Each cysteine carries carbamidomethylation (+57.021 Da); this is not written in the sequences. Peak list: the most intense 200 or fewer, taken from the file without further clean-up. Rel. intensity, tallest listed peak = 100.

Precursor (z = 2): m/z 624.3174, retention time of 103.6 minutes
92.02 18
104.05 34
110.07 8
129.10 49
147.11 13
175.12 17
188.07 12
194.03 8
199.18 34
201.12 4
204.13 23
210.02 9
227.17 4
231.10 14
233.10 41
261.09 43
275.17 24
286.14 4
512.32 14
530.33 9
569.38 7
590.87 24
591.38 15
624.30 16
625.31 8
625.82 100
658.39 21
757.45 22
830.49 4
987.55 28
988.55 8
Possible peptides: {"METEVQAAIAGK": 0.99}
Chemical formula: C52H90N14O19S
Calculated monoisotopic mass: 1246.6227 Da
Explained intensity: 52%
Bonds covered: 7 of 11
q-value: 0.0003
Protein: Pyruvate carboxylase subunit B (pycB, Q88C37)
Residues: 568-579
Annotation: 104.05 immonium M | 129.10 y_1-H2O+ | 147.11 y_1+ | 204.13 y_2+ | 231.10 internal-ET | 233.10 a_2+ | 261.09 b_2+ | 275.17 y_3+ | 530.33 y_6+ | 658.39 y_7+ | 757.45 y_8+ | 987.55 y_10+ | 988.55 y_10+ isotope

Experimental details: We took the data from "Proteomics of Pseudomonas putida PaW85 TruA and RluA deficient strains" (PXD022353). The material is from Pseudomonas putida KT2440. Sample details: strain: PaW85 (KT2440 isogenic); material: whole cells; genotype: truA deletion; medium: M9 glucose + casamino acids; time: mid-log phase. The enzyme used for digestion was trypsin. Acquired on LTQ Orbitrap XL.